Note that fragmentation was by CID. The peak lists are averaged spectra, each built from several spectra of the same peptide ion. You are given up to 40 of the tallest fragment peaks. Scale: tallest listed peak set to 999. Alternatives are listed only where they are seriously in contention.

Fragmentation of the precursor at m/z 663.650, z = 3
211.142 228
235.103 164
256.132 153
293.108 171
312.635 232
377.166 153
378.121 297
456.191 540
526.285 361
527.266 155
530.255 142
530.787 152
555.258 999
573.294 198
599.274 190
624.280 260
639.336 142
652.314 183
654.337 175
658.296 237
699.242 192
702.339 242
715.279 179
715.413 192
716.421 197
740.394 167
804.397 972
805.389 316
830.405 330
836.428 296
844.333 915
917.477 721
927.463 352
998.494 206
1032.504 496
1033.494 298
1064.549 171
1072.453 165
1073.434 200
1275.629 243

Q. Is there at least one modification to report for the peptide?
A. Yes, report carbamidomethylation on C6.

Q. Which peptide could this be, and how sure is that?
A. HFGNVC(+57.02)ELDIMFHLEK (confidence 99%)

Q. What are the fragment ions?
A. {"y4": 526.285, "y6": 804.397, "y7": 917.477, "y8": 1032.504, "y9^2": 573.294, "b4": 456.191, "b5": 555.258, "b6": 715.279, "b7": 844.333, "b9": 1072.453, "a5": 527.266, "y6 isotope": 805.389, "y8 isotope": 1033.494}